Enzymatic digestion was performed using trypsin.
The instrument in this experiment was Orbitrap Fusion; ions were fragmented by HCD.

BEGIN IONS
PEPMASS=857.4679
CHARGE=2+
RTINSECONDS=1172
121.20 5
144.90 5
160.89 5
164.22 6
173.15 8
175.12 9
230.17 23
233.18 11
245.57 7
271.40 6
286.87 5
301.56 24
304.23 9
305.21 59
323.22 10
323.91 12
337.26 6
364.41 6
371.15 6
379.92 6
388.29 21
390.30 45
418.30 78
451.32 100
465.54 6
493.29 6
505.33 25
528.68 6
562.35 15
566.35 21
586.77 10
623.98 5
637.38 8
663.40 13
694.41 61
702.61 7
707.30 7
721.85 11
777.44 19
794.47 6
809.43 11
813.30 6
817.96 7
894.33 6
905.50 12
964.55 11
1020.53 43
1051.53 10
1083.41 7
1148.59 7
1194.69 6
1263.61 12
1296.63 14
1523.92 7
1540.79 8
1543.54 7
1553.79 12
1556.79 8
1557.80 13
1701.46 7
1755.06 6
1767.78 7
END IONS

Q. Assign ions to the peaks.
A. {"451.32": "y1", "566.35": "y2", "637.38": "y3", "694.41": "y4", "809.43": "y5", "1051.53": "y7", "1296.63": "y10", "418.30": "b1", "505.33": "b2", "562.35": "b3", "663.40": "b4", "777.44": "b5", "905.50": "b6", "1020.53": "b7", "1148.59": "b9", "1263.61": "b10", "390.30": "a1", "305.21": "cleaved tag"}

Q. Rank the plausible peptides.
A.
#1 (tmtpro)-LSGTNQDGADK(tmtpro)	0.99

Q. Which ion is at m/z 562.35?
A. m/z 562.35 is b3: the first 3 residues (LSG), charge 1+.